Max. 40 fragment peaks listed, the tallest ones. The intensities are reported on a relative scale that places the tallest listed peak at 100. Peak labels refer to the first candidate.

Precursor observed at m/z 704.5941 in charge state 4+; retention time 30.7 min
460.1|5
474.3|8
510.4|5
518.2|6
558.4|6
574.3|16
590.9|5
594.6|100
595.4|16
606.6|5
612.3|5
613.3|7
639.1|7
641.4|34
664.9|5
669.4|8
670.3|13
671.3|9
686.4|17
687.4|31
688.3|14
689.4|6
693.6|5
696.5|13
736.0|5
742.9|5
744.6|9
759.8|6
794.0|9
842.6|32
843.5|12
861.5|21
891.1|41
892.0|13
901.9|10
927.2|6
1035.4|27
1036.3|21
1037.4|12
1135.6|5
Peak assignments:
518.2,b9++
574.3,y5
594.6,y16+++
664.9,b12++
669.4,y6-H2O
670.3,y6-NH3
687.4,y6
688.3,y6 isotope
744.6,y13++
794.0,b14++ or y14++
842.6,y15++
861.5,y23+++
891.1,y16++
1035.4,b9
1036.3,b9 isotope
Candidate: SM(ox)DNEENKAPPVEEQKGQTIEAQAR
Match confidence: strong
Modifications: oxidation on M2; Intensity explained: 61%; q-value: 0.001; Precursor neutral mass: 2814.347 Da; Residues whose order the peaks leave open: S1-M2, D3-A9, P11-V12, E13-T19, E21-R25

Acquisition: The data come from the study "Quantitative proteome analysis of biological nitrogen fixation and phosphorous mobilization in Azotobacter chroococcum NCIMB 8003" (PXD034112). Label-free quantitative proteomics of the free-living diazotroph Azotobacter chroococcum grown under nitrogen-fixing (diazotrophic) and/or phosphorus-mobilizing conditions. Cells were sampled at matched growth and consumption rates to compare proteome changes between conditions. The dataset was later reanalysed to test how statistical methods affect functional enrichment. Sample details: organism: Azotobacter chroococcum; strain: NCIMB 8003; material: cells. The protease used was trypsin. The peptide ions were fragmented by CID; the mass spectrometer was Orbitrap Fusion. Low-resolution MS/MS; allow 0.5 m/z on fragment masses.